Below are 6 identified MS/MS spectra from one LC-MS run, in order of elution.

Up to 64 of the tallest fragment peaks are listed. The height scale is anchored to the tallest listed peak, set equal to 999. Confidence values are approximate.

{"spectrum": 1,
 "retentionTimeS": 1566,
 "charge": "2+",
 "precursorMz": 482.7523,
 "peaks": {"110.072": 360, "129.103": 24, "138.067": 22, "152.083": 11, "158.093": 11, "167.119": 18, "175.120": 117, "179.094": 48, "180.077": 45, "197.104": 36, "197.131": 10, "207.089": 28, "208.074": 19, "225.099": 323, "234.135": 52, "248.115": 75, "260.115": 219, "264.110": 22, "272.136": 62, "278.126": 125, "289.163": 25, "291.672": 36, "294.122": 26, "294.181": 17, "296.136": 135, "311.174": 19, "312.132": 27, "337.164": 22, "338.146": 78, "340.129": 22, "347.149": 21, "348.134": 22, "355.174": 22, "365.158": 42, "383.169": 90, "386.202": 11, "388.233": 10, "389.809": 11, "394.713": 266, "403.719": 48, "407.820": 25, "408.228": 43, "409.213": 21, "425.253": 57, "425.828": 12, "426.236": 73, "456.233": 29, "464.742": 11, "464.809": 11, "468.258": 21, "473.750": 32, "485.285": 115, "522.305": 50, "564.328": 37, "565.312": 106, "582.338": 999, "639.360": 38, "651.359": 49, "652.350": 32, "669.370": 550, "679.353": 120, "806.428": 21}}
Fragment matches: 175.120 -> y(1) +R | 289.163 -> y(2) +N | 388.233 -> y(3) +V | 485.285 -> y(4) +P | 582.338 -> y(5) +P | 291.672 -> y(5)^2+ | 669.370 -> y(6) +S | 806.428 -> y(7) +H | 403.719 -> y(7)^2+ | 296.136 -> b(3) +ASH | 383.169 -> b(4) +S | 158.093 -> y(1)-NH3 | 272.136 -> y(2)-NH3 | 468.258 -> y(4)-NH3 | 565.312 -> y(5)-NH3 | 651.359 -> y(6)-H2O | 394.713 -> y(7)-H2O^2+ | 278.126 -> b(3)-H2O | 365.158 -> b(4)-H2O | 355.174 -> a(4) | 473.750 -> precursor-H2O^2+ | 197.104 -> int(SH-CO) | 197.131 -> int(PV) | 207.089 -> int(SH-H2O) | 225.099 -> int(SH) | 294.122 -> int(SHS-H2O) | 294.181 -> int(PPV) | 311.174 -> int(PVN) | 312.132 -> int(SHS) | 408.228 -> int(PPVN) | 110.072 -> immonium H
ID: ASHSPPVNR
ID confidence: 99%
Precursor mass error: +1.5 ppm | Measured neutral mass: 963.490 Da

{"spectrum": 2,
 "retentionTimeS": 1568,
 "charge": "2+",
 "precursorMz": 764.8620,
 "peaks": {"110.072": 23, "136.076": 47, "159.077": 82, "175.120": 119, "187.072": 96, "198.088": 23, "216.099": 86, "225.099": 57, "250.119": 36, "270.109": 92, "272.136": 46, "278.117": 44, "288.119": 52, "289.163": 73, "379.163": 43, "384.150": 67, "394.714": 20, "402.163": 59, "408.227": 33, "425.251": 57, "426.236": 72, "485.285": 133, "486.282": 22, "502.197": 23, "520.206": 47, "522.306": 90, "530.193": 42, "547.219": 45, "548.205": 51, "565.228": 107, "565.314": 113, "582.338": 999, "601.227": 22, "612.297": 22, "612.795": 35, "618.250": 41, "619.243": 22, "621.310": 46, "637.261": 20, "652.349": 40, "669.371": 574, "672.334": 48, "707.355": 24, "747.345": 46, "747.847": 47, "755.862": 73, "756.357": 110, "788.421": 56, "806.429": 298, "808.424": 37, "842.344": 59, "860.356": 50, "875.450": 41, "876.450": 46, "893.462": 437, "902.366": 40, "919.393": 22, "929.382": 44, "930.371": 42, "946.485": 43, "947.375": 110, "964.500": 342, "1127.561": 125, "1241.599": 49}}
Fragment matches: 175.120 -> y(1) +R | 289.163 -> y(2) +N | 485.285 -> y(4) +PV | 582.338 -> y(5) +P | 669.371 -> y(6) +S | 806.429 -> y(7) +H | 893.462 -> y(8) +S | 964.500 -> y(9) +A | 1127.561 -> y(10) +Y | 1241.599 -> y(11) +N | 621.310 -> y(11)^2+ | 707.355 -> y(13)^2+ +AT | 187.072 -> b(2) +DA | 288.119 -> b(3) +T | 402.163 -> b(4) +N | 565.228 -> b(5) +Y | 860.356 -> b(8) +ASH | 272.136 -> y(2)-NH3 | 565.314 -> y(5)-NH3 | 652.349 -> y(6)-NH3 | 788.421 -> y(7)-H2O | 394.714 -> y(7)-H2O^2+ | 875.450 -> y(8)-H2O | 946.485 -> y(9)-H2O | 612.297 -> y(11)-H2O^2+ | 612.795 -> y(11)-NH3^2+ | 270.109 -> b(3)-H2O | 384.150 -> b(4)-H2O | 547.219 -> b(5)-H2O | 548.205 -> b(5)-NH3 | 618.250 -> b(6)-H2O | 619.243 -> b(6)-NH3 | 842.344 -> b(8)-H2O | 929.382 -> b(9)-H2O | 159.077 -> a(2) | 755.862 -> precursor-H2O^2+ | 756.357 -> precursor-NH3^2+ | 198.088 -> int(TN-H2O) | 216.099 -> int(TN) | 225.099 -> int(SH) | 250.119 -> int(NY-CO) | 278.117 -> int(NY) | 379.163 -> int(TNY) | 408.227 -> int(PPVN) | 110.072 -> immonium H | 136.076 -> immonium Y
ID: DATNYASHSPPVNR
ID confidence: 99%
Precursor mass error: +1.8 ppm | Measured neutral mass: 1527.709 Da

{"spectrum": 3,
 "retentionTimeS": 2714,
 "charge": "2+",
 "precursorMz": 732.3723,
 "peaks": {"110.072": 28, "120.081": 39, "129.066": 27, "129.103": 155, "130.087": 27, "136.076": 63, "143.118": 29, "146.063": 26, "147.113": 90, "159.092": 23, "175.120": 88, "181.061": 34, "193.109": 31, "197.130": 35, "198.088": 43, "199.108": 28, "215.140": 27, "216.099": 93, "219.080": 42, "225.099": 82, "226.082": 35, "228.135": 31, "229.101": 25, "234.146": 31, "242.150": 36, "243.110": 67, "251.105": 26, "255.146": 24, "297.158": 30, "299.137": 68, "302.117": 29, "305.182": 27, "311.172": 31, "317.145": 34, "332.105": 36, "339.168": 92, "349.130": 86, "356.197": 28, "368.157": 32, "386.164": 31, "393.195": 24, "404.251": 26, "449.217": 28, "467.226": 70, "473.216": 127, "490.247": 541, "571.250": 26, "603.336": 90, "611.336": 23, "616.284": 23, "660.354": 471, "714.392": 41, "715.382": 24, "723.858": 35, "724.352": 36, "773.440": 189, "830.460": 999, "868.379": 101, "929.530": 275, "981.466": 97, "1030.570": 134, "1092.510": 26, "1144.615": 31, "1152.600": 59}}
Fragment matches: 175.120 -> y(1) +R | 393.195 -> y(3) +MS | 490.247 -> y(4) +P | 603.336 -> y(5) +L | 660.354 -> y(6) +G | 773.440 -> y(7) +L | 830.460 -> y(8) +G | 929.530 -> y(9) +V | 1030.570 -> y(10) +T | 1144.615 -> y(11) +N | 219.080 -> b(2) +MS | 473.216 -> y(4)-NH3 | 302.117 -> b(3)-H2O | 616.284 -> b(6)-H2O | 723.858 -> precursor-NH3^2+ | 198.088 -> int(TN-H2O) | 216.099 -> int(TN) | 228.135 -> int(GLG) | 229.101 -> int(PM) | 299.137 -> int(TNT-H2O) | 317.145 -> int(TNT)
ID: MSTNTVGLGLPMSR
ID confidence: 99%
Precursor mass error: +1.9 ppm | Measured neutral mass: 1462.730 Da

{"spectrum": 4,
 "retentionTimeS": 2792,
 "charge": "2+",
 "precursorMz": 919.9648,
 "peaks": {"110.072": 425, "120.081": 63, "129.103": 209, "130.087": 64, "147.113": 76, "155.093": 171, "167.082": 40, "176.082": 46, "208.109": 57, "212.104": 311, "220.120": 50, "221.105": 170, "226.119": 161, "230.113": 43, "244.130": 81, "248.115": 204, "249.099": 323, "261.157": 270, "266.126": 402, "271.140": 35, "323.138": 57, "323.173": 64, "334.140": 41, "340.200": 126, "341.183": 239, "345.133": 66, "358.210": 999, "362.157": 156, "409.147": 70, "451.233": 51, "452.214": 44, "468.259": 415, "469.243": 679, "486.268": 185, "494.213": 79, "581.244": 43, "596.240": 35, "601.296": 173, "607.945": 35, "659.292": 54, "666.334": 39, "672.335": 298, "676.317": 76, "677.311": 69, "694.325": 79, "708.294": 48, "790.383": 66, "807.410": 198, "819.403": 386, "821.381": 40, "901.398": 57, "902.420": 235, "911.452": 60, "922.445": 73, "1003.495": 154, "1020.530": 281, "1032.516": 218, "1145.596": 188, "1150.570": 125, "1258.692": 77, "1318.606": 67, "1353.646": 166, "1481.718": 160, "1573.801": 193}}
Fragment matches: 147.113 -> y(1) +K | 261.157 -> y(2) +N | 358.210 -> y(3) +P | 486.268 -> y(4) +Q | 601.296 -> y(5) +D | 672.335 -> y(6) +A | 819.403 -> y(7) +F | 1032.516 -> y(9) +NV | 1145.596 -> y(10) +L | 1258.692 -> y(11) +L | 1573.801 -> y(14) +NNS | 266.126 -> b(2) +HQ | 494.213 -> b(4) +NN | 581.244 -> b(5) +S | 694.325 -> b(6) +L | 807.410 -> b(7) +L | 1020.530 -> b(9) +NV | 1481.718 -> b(13) | 129.103 -> y(1)-H2O | 130.087 -> y(1)-NH3 | 244.130 -> y(2)-NH3 | 340.200 -> y(3)-H2O | 341.183 -> y(3)-NH3 | 468.259 -> y(4)-H2O | 469.243 -> y(4)-NH3 | 248.115 -> b(2)-H2O | 249.099 -> b(2)-NH3 | 362.157 -> b(3)-H2O | 676.317 -> b(6)-H2O | 790.383 -> b(7)-NH3 | 1003.495 -> b(9)-NH3 | 1150.570 -> b(10)-NH3 | 666.334 -> a(6) | 911.452 -> precursor-NH3^2+ | 212.104 -> int(PN) | 226.119 -> int(QP) | 334.140 -> int(FAD) | 110.072 -> immonium H | 120.081 -> immonium F
ID: HQNNSLLNVFADQPNK
ID confidence: 99%
Precursor mass error: +4.3 ppm | Measured neutral mass: 1837.915 Da

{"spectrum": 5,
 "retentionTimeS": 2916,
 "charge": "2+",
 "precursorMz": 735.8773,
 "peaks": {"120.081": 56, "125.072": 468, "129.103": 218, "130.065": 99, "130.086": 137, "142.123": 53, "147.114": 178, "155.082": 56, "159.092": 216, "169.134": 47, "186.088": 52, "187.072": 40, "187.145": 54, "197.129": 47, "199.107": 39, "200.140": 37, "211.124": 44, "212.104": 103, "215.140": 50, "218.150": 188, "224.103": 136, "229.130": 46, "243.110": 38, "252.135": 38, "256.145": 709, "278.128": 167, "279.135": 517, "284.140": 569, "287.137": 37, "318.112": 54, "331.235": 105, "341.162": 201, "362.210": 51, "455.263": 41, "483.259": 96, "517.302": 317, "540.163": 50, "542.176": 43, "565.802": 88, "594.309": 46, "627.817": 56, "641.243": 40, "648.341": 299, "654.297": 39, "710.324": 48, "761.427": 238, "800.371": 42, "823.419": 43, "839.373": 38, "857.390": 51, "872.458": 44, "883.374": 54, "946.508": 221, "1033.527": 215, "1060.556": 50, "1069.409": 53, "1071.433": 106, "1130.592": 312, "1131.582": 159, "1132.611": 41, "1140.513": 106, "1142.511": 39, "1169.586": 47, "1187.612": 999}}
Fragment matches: 147.114 -> y(1) +K | 218.150 -> y(2) +A | 331.235 -> y(3) +I | 517.302 -> y(5) +GE | 648.341 -> y(6) +M | 761.427 -> y(7) +L | 946.508 -> y(9) +GQ | 1033.527 -> y(10) +S | 1130.592 -> y(11) +P | 565.802 -> y(11)^2+ | 1187.612 -> y(12) +G | 594.309 -> y(12)^2+ | 284.140 -> b(2) +PW | 341.162 -> b(3) +G | 710.324 -> b(7) | 823.419 -> b(8) +L | 1140.513 -> b(11) +MGE | 129.103 -> y(1)-H2O | 130.086 -> y(1)-NH3 | 200.140 -> y(2)-H2O | 872.458 -> y(8)-NH3 | 1169.586 -> y(12)-H2O | 256.145 -> a(2) | 155.082 -> int(GP) | 186.088 -> int(GQ) | 187.072 -> int(GE) | 318.112 -> int(MGE) | 483.259 -> int(PSGQL) | 159.092 -> immonium W
ID: PWGPSGQLMGEIAK
ID confidence: 99%
Precursor mass error: +4.3 ppm | Measured neutral mass: 1469.740 Da

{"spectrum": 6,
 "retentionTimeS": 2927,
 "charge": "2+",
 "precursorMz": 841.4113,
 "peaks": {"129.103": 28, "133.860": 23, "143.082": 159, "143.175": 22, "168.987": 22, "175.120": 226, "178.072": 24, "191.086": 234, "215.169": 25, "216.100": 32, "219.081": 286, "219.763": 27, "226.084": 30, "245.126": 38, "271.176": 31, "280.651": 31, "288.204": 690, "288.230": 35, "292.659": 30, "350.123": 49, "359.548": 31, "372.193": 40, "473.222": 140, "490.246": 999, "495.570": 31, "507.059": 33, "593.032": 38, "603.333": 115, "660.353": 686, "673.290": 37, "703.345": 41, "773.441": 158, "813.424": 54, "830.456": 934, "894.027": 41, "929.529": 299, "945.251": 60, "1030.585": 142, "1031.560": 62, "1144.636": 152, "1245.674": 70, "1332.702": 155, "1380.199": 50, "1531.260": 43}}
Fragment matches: 175.120 -> y(1) +R | 490.246 -> y(4) +PMS | 603.333 -> y(5) +L | 660.353 -> y(6) +G | 773.441 -> y(7) +L | 830.456 -> y(8) +G | 929.529 -> y(9) +V | 1030.585 -> y(10) +T | 1144.636 -> y(11) +N | 1245.674 -> y(12) +T | 1332.702 -> y(13) +S | 219.081 -> b(2) +SM | 350.123 -> b(3) +M | 245.126 -> y(2)-NH3 | 473.222 -> y(4)-NH3 | 813.424 -> y(8)-NH3 | 191.086 -> a(2) | 216.100 -> int(TN) | 372.193 -> int(NTVG)
ID: SMMSTNTVGLGLPMSR
ID confidence: 99%
Precursor mass error: +4.9 ppm | Measured neutral mass: 1680.808 Da

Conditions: Material from Homo sapiens was analysed. Spectra were acquired by HCD fragmentation.